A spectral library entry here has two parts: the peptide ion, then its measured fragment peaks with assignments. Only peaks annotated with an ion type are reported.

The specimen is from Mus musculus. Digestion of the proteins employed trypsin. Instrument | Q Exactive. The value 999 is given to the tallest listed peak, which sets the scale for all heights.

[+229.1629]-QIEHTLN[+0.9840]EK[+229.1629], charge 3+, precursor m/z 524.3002
102.055 49 imm. E
110.072 684 imm. H
187.144 161 TL-28 internal
215.140 42 TL internal
221.104 32 HT-18 internal
230.170 410 whole tag
239.114 51 HT internal
267.109 29 EH internal
330.234 31 a1
358.229 177 b1
369.211 796 b4(2+)
376.276 352 y1
410.730 628 b5-18(2+)
419.735 581 b5(2+)
443.318 32 a2
467.274 83 b6-18(2+)
471.313 194 b2
476.277 81 b6(2+)
477.267 61 y6-18(2+)
486.272 34 y6(2+)
505.319 751 y2
518.297 599 parent-18(3+)
533.790 116 b7(2+)
572.359 65 a3
600.356 779 b3
603.320 58 y3-17
620.346 999 y3
733.430 377 y4
737.415 134 b4
834.477 133 y5
Reliability: 99%

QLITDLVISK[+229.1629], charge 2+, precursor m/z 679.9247
214.155 378 a2
224.139 162 b2-18
225.123 69 b2-17
230.170 395 whole tag
242.149 389 b2
312.156 75 ITD-18 internal
330.166 164 ITD internal
337.224 106 b3-18
338.207 140 b3-17
355.235 258 b3
376.275 442 y1
443.251 57 LITD internal
463.308 653 y2
553.297 173 b5-18
554.284 199 b5-17
571.308 68 b5
576.392 999 y3
670.919 147 parent-18(2+)
675.459 642 y4
788.544 287 y5
903.569 214 y6
1004.615 420 y7
1117.691 175 y8
Reliability: 99%

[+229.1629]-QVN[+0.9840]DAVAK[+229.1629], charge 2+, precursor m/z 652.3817
230.170 999 whole tag
330.235 146 a1
358.229 892 b1
376.276 705 y1
429.302 134 a2
447.313 289 y2
457.298 584 b2
572.325 981 b3
617.417 623 y4
643.378 158 parent-18(2+)
643.875 233 parent-17(2+)
687.352 466 b4
732.446 815 y5
758.395 137 b5
830.448 95 y6-17
847.473 530 y6
857.458 120 b6
928.498 96 b7
946.545 418 y7
Reliability: 99%